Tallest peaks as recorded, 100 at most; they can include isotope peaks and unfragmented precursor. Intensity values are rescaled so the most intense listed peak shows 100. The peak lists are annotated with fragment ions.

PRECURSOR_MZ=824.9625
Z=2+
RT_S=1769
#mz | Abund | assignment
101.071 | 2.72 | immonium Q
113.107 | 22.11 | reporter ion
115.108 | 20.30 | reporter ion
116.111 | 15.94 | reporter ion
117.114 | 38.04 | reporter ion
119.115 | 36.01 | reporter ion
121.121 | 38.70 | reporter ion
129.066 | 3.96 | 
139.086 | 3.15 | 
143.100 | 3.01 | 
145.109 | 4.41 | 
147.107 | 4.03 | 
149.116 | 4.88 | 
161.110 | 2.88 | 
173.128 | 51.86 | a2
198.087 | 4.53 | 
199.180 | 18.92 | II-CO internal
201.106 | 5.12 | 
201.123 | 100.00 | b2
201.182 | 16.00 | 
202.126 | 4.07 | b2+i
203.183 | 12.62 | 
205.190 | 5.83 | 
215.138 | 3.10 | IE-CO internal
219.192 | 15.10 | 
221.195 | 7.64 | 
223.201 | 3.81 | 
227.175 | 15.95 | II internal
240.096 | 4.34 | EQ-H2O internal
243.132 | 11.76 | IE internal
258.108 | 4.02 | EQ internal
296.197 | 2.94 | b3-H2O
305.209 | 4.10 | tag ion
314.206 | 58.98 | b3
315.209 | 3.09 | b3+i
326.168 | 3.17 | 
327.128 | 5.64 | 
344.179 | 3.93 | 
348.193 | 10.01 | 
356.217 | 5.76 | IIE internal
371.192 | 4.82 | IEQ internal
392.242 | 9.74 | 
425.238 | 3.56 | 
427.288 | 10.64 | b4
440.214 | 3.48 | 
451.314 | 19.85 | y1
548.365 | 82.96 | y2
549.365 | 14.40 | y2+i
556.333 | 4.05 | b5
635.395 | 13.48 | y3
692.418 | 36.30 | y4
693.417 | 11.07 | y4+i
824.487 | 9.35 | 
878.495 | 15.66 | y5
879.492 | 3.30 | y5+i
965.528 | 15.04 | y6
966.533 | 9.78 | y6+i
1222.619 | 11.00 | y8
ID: TVIIEQSWGSPK(itraq8)
Chance of being right: 99%
Next best: none close
Formula: C68[13C]7H121N18[15N]O22
Error: -2.1 ppm
Matched intensity: 83%
Backbone bonds with an ion: 10 of 11
Source protein: 60 kDa heat shock protein, mitochondrial (hsp60, E7D7N6)
Protein positions: 61-72
Measured neutral mass: 1647.910 Da

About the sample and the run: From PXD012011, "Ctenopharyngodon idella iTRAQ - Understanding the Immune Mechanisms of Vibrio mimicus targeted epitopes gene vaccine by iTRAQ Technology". The analysed material came from Ctenopharyngodon idella. Digestion: trypsin. Tandem mass spectra were obtained on Q Exactive.